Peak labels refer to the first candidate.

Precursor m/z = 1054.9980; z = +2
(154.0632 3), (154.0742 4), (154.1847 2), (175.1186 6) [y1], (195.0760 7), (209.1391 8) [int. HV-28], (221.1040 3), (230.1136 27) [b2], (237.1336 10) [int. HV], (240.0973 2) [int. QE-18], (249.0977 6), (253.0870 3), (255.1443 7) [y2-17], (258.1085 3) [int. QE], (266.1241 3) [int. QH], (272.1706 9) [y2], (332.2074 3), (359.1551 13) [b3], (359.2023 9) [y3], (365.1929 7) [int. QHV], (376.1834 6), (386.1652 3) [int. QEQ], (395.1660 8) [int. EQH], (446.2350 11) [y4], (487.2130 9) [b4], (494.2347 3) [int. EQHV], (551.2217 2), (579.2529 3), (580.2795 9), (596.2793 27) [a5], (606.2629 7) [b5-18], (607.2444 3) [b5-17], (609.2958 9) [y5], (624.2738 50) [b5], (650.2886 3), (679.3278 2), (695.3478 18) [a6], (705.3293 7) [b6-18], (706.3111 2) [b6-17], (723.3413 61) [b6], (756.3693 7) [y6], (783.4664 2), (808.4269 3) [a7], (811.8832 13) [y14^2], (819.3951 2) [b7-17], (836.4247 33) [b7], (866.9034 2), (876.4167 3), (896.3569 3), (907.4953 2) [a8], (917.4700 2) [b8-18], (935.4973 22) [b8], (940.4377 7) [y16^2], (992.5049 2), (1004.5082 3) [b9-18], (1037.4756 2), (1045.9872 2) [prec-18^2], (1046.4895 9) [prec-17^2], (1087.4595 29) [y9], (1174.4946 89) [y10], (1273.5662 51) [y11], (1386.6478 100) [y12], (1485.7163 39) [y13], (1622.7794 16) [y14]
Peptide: TQEQHVLVSGC[+57.0215]NFYSSPR - 99%
Elemental formula: C90H137N27O30S | Monoisotopic mass: 2107.9745 Da | Bond coverage: 14 of 17 | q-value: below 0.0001 | Protein: Peptidase S9 prolyl oligopeptidase catalytic domain-containing protein (NEMVEDRAFT_v1g163628, A7RWV1) | Location: 170-187 | Taxon: Nematostella vectensis | Measured neutral mass: 2107.981 Da

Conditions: The specimen is from Nematostella vectensis. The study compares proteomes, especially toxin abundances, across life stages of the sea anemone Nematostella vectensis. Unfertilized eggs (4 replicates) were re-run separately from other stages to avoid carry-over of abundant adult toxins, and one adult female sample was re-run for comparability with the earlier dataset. Proteolysis was carried out with trypsin. MS2 spectra: HCD, acquired on Q Exactive.